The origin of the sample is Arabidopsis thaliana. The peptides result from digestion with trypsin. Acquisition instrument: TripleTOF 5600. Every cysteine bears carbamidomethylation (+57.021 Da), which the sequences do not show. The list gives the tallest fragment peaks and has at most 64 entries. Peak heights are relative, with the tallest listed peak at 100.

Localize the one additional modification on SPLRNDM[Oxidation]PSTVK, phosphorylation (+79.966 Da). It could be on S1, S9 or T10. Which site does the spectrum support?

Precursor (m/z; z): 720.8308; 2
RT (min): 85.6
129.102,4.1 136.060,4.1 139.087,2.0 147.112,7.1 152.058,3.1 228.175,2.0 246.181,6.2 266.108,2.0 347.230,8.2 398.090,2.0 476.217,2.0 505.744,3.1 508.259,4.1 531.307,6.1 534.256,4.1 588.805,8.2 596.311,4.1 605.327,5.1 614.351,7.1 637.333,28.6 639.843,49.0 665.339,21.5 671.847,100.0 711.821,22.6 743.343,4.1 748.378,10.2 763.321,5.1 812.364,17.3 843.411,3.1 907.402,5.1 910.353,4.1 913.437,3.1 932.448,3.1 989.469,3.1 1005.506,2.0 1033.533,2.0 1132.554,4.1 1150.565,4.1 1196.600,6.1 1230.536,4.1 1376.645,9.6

With the modification on S1 there is a fit to y5 at 531.307, y10^2 at 588.805 and y11^2 at 637.333; with it on S9 there is not. ion(s): y3 at 347.230, y10^2 at 588.805 and y11^2 at 637.333 | fits: S1 | does not fit: T10. The site of modification is S1; the peptide is S[Phospho]PLRNDM[Oxidation]PSTVK.

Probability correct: 0.99
Fragment matches: y1-18 129.102; y1 147.112; y2 246.181; y3 347.230; y5 531.307; y10^2 588.805; internal-PLRND 596.311; y6-64 614.351; y11^2 637.333; b6-98 665.339; parent-98^2 671.847; parent-18^2 711.821; b6 763.321; b7-98 812.364; y8 907.402; b7 910.353